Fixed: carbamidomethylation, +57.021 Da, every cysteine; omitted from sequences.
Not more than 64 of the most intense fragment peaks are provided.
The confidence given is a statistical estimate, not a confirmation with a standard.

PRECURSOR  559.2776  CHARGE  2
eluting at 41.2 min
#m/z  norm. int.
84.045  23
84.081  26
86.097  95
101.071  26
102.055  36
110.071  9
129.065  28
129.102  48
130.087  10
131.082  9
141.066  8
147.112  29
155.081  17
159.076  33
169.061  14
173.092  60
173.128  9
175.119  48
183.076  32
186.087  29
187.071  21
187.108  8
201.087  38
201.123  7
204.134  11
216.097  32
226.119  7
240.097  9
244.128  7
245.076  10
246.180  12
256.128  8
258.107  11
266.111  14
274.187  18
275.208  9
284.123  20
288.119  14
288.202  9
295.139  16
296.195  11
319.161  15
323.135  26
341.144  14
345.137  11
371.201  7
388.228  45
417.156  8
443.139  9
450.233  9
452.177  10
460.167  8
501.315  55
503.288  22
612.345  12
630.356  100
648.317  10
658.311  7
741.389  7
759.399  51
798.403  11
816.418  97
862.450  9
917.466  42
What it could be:
1) EATGEELNVR	firm
Chemical formula: C45H76N14O19 | Theoretical neutral mass: 1116.5411 Da | Error: -0.4 ppm | Bond coverage: 8 of 9 | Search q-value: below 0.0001 | Protein: Metal-dependent carboxypeptidase (BATR1942_08895, A0ABN3ZD92) | Species: Bacillus atrophaeus | Order not shown by the fragments: E1-A2
Assigned peaks: {"84.045": "immonium E-H2O", "86.097": "immonium L/I", "102.055": "a1", "131.082": "int(TG-CO)", "141.066": "int(TG-H2O)", "159.076": "int(TG)", "169.061": "int(GE-H2O)", "173.092": "a2", "175.119": "y1", "183.076": "b2-H2O", "187.071": "int(GE)", "201.087": "b2", "274.187": "y2", "284.123": "b3-H2O", "288.119": "int(TGE)", "341.144": "b4-H2O", "371.201": "y3-NH3", "388.228": "y3", "450.233": "y8-H2O++", "501.315": "y4", "612.345": "y5-H2O", "630.356": "y5", "741.389": "y6-H2O", "759.399": "y6", "798.403": "y7-H2O", "816.418": "y7", "917.466": "y8"}

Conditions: The biological material was derived from Bacillus atrophaeus ATCC 9372. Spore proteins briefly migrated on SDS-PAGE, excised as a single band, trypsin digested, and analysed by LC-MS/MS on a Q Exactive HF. The sample: strain: ATCC 9372; material: spores; extract: SDS-PAGE single band, trypsin digest. Enzyme: trypsin. What were the spectra measured on? Q Exactive HF.